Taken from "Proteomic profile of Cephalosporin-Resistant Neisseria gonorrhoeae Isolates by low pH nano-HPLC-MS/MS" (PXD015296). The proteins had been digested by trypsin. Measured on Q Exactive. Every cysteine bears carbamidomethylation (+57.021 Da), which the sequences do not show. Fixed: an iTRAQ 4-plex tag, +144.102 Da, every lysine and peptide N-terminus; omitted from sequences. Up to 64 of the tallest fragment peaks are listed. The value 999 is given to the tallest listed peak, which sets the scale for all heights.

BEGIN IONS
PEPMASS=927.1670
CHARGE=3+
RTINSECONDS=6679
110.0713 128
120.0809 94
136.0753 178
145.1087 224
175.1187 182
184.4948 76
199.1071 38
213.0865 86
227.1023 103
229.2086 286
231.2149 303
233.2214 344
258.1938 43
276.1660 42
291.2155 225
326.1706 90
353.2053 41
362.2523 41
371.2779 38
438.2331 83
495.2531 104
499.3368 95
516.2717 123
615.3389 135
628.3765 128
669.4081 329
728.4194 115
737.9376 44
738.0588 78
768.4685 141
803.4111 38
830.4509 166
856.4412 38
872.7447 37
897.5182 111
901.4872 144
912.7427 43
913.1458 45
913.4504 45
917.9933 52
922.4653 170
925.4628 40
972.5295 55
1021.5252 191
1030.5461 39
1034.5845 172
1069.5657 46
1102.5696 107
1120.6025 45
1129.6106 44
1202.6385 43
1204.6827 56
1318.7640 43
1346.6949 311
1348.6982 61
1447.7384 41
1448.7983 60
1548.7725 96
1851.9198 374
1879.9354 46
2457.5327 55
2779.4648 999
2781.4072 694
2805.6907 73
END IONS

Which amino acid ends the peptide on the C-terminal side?
The residue is arginine (R).

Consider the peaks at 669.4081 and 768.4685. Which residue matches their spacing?
Measured gap 99.0604 versus residue mass 99.0684: a match to valine (V).

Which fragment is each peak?
175.12: y1+
669.41: y6+
768.47: y7+
897.52: y8+
1034.58: y9+
1204.68: y11+
1448.80: y13+
258.19: b1+
371.28: b2+
499.34: b3+
628.38: b4+
830.45: b6+
901.49: b7+
972.53: b8+
1202.64: b10+
2779.46: parent+
326.17: internal EVP
110.07: Imm-H
145.11: tag ion

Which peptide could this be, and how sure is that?
ILQEMAAAETEMLAVHEVPQGVLR 90%
Looks chimeric with: AHYVLM[Oxidation]NIETTPEVVGELETAFR (3+, m/z 927.14): b2+ 353.21, b3+ 516.27, b4+ 615.34, b5+ 728.42, y8+ 922.47, y10+ 1120.60, y12+ 1346.69, y13+ 1447.74